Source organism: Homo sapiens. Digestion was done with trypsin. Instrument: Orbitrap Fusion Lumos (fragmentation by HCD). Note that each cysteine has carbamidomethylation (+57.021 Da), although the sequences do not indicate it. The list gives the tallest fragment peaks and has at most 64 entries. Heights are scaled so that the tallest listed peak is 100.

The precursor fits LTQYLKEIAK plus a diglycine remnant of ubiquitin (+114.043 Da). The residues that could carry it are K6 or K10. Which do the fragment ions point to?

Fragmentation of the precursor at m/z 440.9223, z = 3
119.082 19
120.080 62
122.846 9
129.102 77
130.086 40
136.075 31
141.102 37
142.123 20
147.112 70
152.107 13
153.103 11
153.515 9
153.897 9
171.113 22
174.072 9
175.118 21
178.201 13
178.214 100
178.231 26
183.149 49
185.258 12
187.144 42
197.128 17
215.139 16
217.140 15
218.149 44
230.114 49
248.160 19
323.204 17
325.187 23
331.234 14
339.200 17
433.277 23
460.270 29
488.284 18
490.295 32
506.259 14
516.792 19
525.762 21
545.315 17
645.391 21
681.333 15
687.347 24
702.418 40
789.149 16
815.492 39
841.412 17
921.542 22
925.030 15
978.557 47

The modified residue is K6: LTQYLK(+114.04)EIAK. Ion(s) y1 at 147.112, y2 at 218.149 and y4 at 460.270: match for K6, no match for K10.

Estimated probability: 99%
Explained peaks: 147.112 [y1] | 218.149 [y2] | 331.234 [y3] | 460.270 [y4] | 702.418 [y5] | 815.492 [y6] | 978.557 [y7] | 215.139 [b2] | 506.259 [b4] | 129.102 [y1-H2O] | 130.086 [y1-NH3] | 197.128 [b2-H2O] | 325.187 [b3-H2O] | 187.144 [a2] | 136.075 [Imm-Y]